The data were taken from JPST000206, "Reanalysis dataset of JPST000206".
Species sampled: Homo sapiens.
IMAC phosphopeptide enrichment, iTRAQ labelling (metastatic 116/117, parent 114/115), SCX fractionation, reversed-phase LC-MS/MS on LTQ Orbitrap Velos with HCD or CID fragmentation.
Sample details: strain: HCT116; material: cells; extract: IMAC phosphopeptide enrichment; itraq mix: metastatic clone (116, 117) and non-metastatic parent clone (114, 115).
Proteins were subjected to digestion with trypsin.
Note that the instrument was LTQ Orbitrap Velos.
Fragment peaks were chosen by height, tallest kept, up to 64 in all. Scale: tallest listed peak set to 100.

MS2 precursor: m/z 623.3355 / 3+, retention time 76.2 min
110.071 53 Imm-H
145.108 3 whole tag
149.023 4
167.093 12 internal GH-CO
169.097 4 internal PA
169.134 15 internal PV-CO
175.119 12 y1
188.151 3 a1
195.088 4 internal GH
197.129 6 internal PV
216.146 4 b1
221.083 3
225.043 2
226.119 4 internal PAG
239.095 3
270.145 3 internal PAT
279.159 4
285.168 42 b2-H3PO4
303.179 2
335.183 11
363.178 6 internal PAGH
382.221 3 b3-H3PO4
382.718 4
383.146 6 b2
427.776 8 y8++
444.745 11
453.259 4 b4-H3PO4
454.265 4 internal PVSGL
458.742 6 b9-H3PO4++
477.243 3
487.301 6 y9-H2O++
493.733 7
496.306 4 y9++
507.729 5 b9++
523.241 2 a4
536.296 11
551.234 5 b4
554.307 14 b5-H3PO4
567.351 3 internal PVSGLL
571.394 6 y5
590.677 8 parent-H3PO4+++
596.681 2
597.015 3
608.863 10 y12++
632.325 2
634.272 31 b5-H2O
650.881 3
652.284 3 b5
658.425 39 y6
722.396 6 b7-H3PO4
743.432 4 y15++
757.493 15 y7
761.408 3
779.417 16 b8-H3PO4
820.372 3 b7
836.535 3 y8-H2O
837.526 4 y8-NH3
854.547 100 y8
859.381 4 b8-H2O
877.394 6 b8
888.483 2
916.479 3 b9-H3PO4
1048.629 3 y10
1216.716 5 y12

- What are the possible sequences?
  1. [+144.1021]-AS[+79.9663]PATPAGHPVSGLLLR, probability 0.99

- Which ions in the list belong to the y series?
  y1, y5, y6, y7, y8, y9, y10, y12 and y15.